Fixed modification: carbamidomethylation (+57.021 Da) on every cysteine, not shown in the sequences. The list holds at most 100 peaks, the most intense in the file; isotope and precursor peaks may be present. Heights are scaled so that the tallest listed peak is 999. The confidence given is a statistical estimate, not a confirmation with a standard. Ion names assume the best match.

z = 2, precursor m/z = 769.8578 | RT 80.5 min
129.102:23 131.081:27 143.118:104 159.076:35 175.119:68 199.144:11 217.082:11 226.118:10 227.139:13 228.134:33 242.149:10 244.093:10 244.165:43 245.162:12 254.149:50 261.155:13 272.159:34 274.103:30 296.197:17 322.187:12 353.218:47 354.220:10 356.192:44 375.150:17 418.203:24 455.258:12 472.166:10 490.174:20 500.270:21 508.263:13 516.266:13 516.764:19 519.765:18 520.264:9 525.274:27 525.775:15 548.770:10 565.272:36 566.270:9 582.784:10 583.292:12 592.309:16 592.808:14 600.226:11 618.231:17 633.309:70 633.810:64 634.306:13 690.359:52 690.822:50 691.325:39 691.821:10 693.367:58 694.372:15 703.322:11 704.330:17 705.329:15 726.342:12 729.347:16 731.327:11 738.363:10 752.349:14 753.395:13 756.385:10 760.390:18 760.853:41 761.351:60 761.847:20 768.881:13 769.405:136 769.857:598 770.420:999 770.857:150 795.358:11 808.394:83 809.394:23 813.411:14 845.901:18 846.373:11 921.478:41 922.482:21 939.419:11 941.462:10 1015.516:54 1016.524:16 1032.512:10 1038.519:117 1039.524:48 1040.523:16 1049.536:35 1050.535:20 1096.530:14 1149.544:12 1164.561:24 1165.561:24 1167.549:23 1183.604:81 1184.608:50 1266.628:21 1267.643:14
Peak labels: 131.081 (a_2); 159.076 (b_2); 175.119 (y_1); 217.082 (DT internal); 242.149 (QI internal); 244.093 (DQ internal); 274.103 (b_3); 375.150 (b_4); 418.203 (y_3); 472.166 (b_5-H2O); 490.174 (b_5); 516.266 (y_8-H2O(2+)); 516.764 (y_8-NH3(2+)); 525.274 (y_8(2+)); 525.775 (y_8(2+) isotope); 565.272 (y_4); 566.270 (y_4 isotope); 582.784 (y_9(2+)); 600.226 (b_6-H2O); 618.231 (b_6); 633.309 (y_10(2+)); 633.810 (y_10(2+) isotope); 634.306 (y_10(2+) 2nd isotope); 690.822 (y_11(2+)); 691.325 (y_11(2+) isotope); 691.821 (y_11(2+) 2nd isotope); 693.367 (y_5); 694.372 (y_5 isotope); 703.322 (a_7); 726.342 (y_12(2+)); 731.327 (b_7); 760.853 (precursor-H2O(2+)); 761.351 (precursor-H2O(2+) isotope); 761.847 (precursor-H2O(2+) 2nd isotope); 769.857 (precursor(2+)); 808.394 (y_6); 809.394 (y_6 isotope); 921.478 (y_7); 922.482 (y_7 isotope); 1032.512 (y_8-NH3); 1049.536 (y_8); 1050.535 (y_8 isotope); 1164.561 (y_9); 1165.561 (y_9 isotope)
Call: SADTDQIDKFNER
Assignment confidence: 99%
Could also be: none found
Mods: none; Molecular formula: C63H99N19O26; Theoretical neutral mass: 1537.7009 Da; Explained intensity: 40%; Backbone bonds with an ion: 11 of 12; Measured neutral mass: 1537.701 Da; Order not shown by the fragments: N11-E12

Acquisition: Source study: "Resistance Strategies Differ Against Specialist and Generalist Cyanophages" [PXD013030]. Sample conditions: organism: Synechococcus; treatment: cyanophage infection. The digest was prepared with trypsin. Run on Q Exactive, fragmented with HCD.